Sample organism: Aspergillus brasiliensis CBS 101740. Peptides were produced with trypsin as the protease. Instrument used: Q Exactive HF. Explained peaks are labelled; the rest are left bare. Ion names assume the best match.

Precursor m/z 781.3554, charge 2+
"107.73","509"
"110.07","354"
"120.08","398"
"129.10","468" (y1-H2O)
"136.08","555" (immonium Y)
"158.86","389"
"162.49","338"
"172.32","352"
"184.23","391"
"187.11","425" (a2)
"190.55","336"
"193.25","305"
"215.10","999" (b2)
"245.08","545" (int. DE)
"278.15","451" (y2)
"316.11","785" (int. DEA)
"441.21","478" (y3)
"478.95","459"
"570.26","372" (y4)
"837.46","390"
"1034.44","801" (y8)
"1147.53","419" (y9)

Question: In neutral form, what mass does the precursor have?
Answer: Multiplying (m/z − 1.00728) by 2 gives a neutral mass of 1560.696 Da.

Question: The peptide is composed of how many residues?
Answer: It contains 13 residues.

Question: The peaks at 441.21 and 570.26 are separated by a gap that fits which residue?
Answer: Taking the difference yields 129.05, in agreement with glutamate (E), residue mass 129.04.

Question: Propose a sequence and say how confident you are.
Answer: VDEALSVYDEYMK
Est. probability: 0.99

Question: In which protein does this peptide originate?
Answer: Polyadenylate-binding protein (ASPBRDRAFT_119992, A0A1L9UU64), residues 720 to 732.

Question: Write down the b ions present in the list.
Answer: b2.

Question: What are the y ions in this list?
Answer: y2, y3, y4, y8 and y9.

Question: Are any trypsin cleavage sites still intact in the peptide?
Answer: The peptide contains none.